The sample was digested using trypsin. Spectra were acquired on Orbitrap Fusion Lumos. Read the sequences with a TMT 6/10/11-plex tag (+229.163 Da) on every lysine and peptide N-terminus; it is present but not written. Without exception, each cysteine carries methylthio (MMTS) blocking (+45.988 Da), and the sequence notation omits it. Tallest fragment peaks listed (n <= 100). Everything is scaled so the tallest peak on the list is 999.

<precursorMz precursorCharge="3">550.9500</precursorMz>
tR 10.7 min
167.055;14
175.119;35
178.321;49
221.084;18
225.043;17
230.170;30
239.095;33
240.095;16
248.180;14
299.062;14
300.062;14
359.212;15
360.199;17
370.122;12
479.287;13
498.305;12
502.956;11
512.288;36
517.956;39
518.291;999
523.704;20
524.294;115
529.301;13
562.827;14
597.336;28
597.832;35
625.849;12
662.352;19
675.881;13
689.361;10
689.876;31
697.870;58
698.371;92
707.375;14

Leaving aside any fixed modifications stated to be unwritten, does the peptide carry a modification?
Yes. To be listed: phosphorylation on S7.

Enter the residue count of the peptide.
10 amino acid residues.

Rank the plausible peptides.
#1 EHAKAES[+79.9663]GQR (confidence 99%)

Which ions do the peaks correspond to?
{"y1": 175.119, "y3": 360.199, "b1": 359.212, "b5^2+": 498.305, "b6^2+": 562.827, "y8-H3PO4^2+": 529.301, "y9-H3PO4^2+": 597.832, "b7-H3PO4^2+": 597.336, "b8-H3PO4^2+": 625.849, "b9-H3PO4^2+": 689.876, "p-H3PO4^3+": 518.291, "whole tag": 230.170}

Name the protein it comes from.
Serine/arginine-rich splicing factor 4 (Srsf4, Q8VE97), residues 411 to 420.